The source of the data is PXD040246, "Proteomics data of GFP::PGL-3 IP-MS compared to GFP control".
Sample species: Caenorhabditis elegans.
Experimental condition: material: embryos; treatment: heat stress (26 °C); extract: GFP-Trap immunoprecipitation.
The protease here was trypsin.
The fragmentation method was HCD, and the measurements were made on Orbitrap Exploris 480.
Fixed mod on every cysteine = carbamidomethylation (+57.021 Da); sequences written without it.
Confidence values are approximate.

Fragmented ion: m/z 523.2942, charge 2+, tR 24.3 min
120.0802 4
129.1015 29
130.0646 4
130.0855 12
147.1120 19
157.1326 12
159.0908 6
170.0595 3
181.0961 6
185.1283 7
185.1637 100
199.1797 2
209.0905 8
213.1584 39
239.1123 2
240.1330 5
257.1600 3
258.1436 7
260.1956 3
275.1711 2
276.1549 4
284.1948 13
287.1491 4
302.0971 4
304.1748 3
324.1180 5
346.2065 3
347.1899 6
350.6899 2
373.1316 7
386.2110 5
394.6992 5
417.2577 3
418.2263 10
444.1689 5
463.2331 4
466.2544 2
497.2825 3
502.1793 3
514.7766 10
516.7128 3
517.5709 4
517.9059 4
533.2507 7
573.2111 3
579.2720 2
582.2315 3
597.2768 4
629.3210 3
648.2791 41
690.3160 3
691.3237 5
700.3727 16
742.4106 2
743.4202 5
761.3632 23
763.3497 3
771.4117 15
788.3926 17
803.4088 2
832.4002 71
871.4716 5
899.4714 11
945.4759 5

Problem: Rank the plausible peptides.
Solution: FRLPGEAQK (prob. 99%)

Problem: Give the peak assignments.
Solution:
120.0802 → imm. F
129.1015 → y1-18
130.0855 → y1-17
147.1120 → y1
257.1600 → y2-18
258.1436 → y2-17
275.1711 → y2
287.1491 → b2-17
304.1748 → b2
346.2065 → y3
350.6899 → b6^2
386.2110 → b7^2
417.2577 → b3
497.2825 → b4-17
514.7766 → prec-17^2
629.3210 → y6
700.3727 → b6
742.4106 → y7
743.4202 → a7
771.4117 → b7
871.4716 → a8
899.4714 → b8

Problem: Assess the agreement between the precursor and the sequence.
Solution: The theoretical value, m/z 523.2931, yields a relative error of +2.1 ppm.

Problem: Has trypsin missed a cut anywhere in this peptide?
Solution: Number missed: 1, directly after R2.

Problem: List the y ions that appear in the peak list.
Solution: y1, y2, y3, y6 and y7.

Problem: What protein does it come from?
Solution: SEC7 domain-containing protein (agef-1, G5EFH7), residues 603 to 611.